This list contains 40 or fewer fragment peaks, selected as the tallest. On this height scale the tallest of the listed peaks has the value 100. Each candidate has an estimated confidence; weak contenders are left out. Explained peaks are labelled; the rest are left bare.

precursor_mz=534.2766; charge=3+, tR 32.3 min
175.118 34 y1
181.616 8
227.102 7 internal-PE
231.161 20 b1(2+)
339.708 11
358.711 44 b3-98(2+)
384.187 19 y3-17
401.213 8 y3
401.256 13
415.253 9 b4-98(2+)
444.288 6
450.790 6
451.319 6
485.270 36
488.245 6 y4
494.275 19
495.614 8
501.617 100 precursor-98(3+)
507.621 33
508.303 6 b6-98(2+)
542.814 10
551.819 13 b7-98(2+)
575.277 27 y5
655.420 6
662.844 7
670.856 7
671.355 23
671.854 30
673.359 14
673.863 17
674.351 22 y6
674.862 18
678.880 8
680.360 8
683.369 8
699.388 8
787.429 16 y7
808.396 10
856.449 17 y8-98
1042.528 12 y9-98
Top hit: [TMTpro]-RWS[Phospho]IVSSPER (confidence 99%)
Molecular formula: C61[13C]7H111N18[15N]2O22P
Monoisotopic mass: 1599.8095 Da
Explained intensity: 53%
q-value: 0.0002

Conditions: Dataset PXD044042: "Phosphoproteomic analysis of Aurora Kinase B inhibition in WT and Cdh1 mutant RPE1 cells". The sample comes from Homo sapiens. The sample: strain: RPE1; material: cells; tmt mix: wild type and Cdh1 mutant, barasertib and untreated. Proteins were digested with trypsin. Mass spectrometer Orbitrap Eclipse, fragmentation HCD.